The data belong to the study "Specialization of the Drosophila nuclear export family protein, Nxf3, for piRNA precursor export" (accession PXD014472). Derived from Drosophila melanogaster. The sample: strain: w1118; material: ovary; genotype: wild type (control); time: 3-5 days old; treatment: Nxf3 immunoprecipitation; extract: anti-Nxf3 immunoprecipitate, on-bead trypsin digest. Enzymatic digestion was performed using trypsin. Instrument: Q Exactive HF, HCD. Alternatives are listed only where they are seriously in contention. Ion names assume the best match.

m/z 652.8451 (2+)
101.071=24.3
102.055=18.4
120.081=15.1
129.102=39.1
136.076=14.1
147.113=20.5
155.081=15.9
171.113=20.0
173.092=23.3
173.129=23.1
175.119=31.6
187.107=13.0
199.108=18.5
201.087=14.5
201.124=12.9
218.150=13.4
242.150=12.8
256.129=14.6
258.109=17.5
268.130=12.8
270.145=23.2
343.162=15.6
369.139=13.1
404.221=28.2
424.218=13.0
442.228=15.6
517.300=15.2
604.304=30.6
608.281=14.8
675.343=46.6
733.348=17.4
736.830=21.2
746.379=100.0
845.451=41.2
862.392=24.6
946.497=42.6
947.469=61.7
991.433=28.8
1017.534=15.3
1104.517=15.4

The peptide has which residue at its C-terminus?
R = arginine.

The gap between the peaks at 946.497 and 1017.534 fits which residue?
Gap: 71.037 | Match: alanine (A) | Residue mass: 71.037

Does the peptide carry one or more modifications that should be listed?
No, none to report.

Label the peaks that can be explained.
y1 at 175.119; y4 at 404.221; y6 at 604.304; y7 at 675.343; y8 at 746.379; y9 at 845.451; y10 at 946.497; y11 at 1017.534; b2 at 187.107; b3-18 at 270.145; b5-18 at 442.228; int TA-18 at 155.081; int VA at 171.113; int TA at 173.092; int TV-28 at 173.129; int AE at 201.087; int TV at 201.124; int VAA at 242.150; int AAAE at 343.162; imm(E) at 102.055

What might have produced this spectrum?
VSTATVAAAESAAR (very high)

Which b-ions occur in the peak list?
b2.

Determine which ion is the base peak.
The ion y8 gives the peak at m/z 746.379; it corresponds to the last 8 residues (AAAESAAR), charge 1+.